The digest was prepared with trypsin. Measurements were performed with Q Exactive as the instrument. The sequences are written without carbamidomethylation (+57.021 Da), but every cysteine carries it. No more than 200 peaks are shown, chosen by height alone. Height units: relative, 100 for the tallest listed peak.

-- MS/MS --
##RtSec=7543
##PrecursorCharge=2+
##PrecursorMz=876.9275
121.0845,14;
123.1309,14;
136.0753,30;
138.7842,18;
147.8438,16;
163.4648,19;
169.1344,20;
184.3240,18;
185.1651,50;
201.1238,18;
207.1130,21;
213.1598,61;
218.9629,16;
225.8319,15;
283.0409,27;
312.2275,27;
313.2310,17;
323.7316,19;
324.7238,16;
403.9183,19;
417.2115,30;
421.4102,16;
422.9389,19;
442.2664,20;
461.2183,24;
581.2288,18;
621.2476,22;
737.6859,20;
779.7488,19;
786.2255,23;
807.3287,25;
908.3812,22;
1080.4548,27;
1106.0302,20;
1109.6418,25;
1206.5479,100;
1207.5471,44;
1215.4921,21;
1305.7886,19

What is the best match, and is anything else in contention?
LVVVDFTATWCGPCK, 0.99

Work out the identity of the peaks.
ion	m/z
y4	461.2183
y5	621.2476
y6	807.3287
y7	908.3812
y9	1080.4548
b2	213.1598
b3	312.2275
a2	185.1651

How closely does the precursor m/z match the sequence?
By calculation the m/z is 876.9260, which means an error of +1.7 ppm.

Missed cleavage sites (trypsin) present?
Zero.